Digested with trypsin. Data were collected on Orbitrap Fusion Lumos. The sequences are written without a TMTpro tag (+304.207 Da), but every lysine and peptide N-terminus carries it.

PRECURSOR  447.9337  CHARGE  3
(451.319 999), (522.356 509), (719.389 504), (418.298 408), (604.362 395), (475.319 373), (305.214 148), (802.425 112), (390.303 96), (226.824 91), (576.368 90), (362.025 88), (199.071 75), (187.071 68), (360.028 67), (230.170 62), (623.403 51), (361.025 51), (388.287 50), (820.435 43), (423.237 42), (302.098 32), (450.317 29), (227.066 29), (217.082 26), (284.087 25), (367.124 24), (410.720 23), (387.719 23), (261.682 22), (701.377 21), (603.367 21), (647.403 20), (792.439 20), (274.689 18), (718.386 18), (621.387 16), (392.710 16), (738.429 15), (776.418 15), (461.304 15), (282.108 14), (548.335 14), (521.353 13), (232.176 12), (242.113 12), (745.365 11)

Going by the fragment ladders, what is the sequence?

The precursor appears at m/z 447.9337 with charge 3+; its neutral mass is 1340.779 Da.

From the C-terminus, the y series, with water plus one proton (19.018) as its origin:
y1 451.319: +432.301 = K(+304.21)
y2 522.356: +71.037 = A
y3 623.403: +101.047 = T
y4 738.429: +115.026 = D
Interval from the last y ion to the full peptide (MH+): 603.36 = a gap that could be L/I + W, after taking off the terminal +304.21

From a start of one proton (1.007), the b ions read from the N-terminal end:
b1 418.298: +417.291 = L/I with the terminal +304.21
b2 475.319: +57.021 = G
b3 604.362: +129.043 = E
b4 719.389: +115.027 = D
b5 820.435: +101.046 = T
Spacing between the final b ion and MH+ minus water: 503.34 = a gap that could be A + K(+304.21)

The sequence assigned to this spectrum is LGEDTAK, and its computed mass is 1340.780 Da. The mass differences alone cannot distinguish L from I.

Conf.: 0.99
Identified fragments:
mz,ion
451.319,y1
522.356,y2
261.682,y2++
623.403,y3
738.429,y4
418.298,b1
475.319,b2
604.362,b3
719.389,b4
820.435,b5
701.377,b4-H2O
802.425,b5-H2O
390.303,a1
576.368,a3
792.439,a5
187.071,int(GE)
199.071,int(DT-H2O)
217.082,int(DT)
284.087,int(GED-H2O)
302.098,int(GED)
305.214,cleaved tag